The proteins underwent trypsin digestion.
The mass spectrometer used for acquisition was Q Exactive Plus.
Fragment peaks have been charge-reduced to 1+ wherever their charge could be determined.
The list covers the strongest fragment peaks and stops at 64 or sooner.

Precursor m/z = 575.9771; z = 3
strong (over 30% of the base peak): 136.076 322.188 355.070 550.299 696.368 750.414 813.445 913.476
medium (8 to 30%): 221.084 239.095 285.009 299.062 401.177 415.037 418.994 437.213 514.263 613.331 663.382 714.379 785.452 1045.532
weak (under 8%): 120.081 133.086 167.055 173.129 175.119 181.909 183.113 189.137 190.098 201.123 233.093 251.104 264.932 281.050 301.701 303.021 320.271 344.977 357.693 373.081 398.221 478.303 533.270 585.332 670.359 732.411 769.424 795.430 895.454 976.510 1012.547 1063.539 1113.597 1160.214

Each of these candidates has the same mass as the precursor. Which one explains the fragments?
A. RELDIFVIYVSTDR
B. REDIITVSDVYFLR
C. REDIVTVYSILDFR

C, i.e. REDIVTVYSILDFR. Matching b and y ions: 3 for A, 5 for B and 17 for C.

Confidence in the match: 0.99
Fragment annotation: imm. F at 120.081, imm. Y at 136.076, internal VT-28 at 173.129, y1 at 175.119, internal VT-18 at 183.113, internal VT at 201.123, internal YS-18 at 233.093, internal YS at 251.104, y2 at 322.188, b6^2 at 357.693, b7-18^2 at 398.221, b3 at 401.177, y3 at 437.213, b4 at 514.263, y4-17 at 533.270, y4 at 550.299, a5 at 585.332, b5 at 613.331, y5 at 663.382, b6-18 at 696.368, b6 at 714.379, y6-18 at 732.411, y6 at 750.414, a7 at 785.452, b7-18 at 795.430, b7 at 813.445, y7 at 913.476, b8 at 976.510, y8 at 1012.547, b9-18 at 1045.532, b9 at 1063.539, y9 at 1113.597